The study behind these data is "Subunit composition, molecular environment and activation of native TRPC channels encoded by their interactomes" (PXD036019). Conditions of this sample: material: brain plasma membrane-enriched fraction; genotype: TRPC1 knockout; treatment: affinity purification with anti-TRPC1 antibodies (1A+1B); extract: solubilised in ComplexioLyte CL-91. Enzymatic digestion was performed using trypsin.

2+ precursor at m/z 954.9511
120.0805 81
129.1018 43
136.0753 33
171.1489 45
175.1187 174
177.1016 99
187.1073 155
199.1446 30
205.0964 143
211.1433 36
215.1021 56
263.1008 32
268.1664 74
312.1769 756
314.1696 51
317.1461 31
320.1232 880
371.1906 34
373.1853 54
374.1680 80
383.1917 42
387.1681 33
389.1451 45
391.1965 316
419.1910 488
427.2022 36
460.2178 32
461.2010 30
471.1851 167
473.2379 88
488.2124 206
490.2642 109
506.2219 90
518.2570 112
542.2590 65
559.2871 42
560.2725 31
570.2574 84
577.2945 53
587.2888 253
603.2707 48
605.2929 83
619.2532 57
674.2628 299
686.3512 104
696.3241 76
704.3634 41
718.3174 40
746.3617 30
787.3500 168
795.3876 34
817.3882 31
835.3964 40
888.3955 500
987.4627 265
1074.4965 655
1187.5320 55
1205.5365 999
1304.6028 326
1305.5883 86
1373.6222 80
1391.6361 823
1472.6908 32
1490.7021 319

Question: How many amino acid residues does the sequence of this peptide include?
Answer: The peptide has 17 residues.

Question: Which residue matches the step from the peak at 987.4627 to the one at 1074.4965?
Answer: The observed gap, 87.0338, agrees with the residue mass of serine (S), 87.0320.

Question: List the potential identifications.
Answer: GFDVVSVMSVTLSC[Carbamidomethyl]DHR [99%]

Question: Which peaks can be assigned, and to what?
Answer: 120.0805 F immonium, 171.1489 VV-CO internal, 175.1187 y1, 177.1016 a2, 187.1073 VS internal, 199.1446 VV internal, 205.0964 b2, 215.1021 DV internal, 263.1008 FD internal, 312.1769 y2, 314.1696 DVV internal, 320.1232 b3, 391.1965 a4, 419.1910 b4, 427.2022 y3, 490.2642 a5, 518.2570 b5, 577.2945 a6, 603.2707 y10^2+, 605.2929 b6, 674.2628 y5, 686.3512 b7-H2O, 696.3241 y12^2+, 704.3634 b7, 787.3500 y6, 795.3876 y14^2+, 817.3882 b8-H2O, 835.3964 b8, 888.3955 y7, 987.4627 y8, 1074.4965 y9, 1187.5320 y10-H2O, 1205.5365 y10, 1304.6028 y11, 1305.5883 y11 iso1, 1373.6222 y12-H2O, 1391.6361 y12, 1472.6908 y13-H2O, 1490.7021 y13

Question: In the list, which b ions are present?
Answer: b2, b3, b4, b5, b6, b7 and b8.

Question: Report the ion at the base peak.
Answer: Identity of m/z 1205.5365: y10 - the last 10 residues (MSVTLSCDHR), charge 1+.

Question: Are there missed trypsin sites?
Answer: Zero missed sites.

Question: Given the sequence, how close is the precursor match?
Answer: Error +0.4 ppm vs. calculated m/z 954.9508.